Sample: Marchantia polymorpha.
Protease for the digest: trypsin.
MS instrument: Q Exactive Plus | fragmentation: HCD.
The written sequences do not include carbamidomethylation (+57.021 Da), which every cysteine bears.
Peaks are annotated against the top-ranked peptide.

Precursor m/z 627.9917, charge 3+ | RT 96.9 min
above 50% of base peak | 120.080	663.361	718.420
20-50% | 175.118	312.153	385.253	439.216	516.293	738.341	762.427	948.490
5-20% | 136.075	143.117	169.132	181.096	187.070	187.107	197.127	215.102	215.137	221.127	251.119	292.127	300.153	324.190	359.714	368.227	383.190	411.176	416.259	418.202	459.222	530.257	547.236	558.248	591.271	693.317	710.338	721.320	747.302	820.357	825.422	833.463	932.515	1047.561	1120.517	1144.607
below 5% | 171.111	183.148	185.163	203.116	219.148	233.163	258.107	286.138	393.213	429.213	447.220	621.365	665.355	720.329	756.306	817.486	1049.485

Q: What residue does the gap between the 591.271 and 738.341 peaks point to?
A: Gap: 147.070 | Match: phenylalanine (F) | Residue mass: 147.068

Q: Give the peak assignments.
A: 175.118 (y1), 385.253 (y3), 516.293 (y4), 663.361 (y5), 762.427 (y6), 833.463 (y7), 948.490 (y8), 1047.561 (y9), 1144.607 (y10), 292.127 (b2), 591.271 (b5), 738.341 (b6), 1049.485 (b9), 1120.517 (b10), 368.227 (y3-NH3), 720.329 (b6-H2O), 721.320 (b6-NH3), 143.117 (GL-CO internal), 169.132 (PV-CO internal), 171.111 (GL internal), 187.070 (EG internal), 187.107 (VD-CO internal), 197.127 (PV internal), 215.102 (VD internal), 258.107 (QE internal), 286.138 (VDA internal), 300.153 (EGL internal), 312.153 (PVD internal), 383.190 (PVDA internal), 447.220 (EGLF internal), 459.222 (FPVD internal), 120.080 (imm. F), 136.075 (imm. Y)

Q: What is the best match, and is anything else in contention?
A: YQEGLFPVDAVFMPIR
Assignment confidence: 0.99

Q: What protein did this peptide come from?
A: DNA-directed RNA polymerase subunit alpha (rpoA, P06270), residues 165 to 180.

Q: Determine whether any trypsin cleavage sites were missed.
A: None were missed.

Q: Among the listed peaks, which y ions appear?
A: y1, y3, y4, y5, y6, y7, y8, y9 and y10.

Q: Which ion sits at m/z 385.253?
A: The peak at m/z 385.253 belongs to y3, i.e. the last 3 residues (PIR), charge 1+.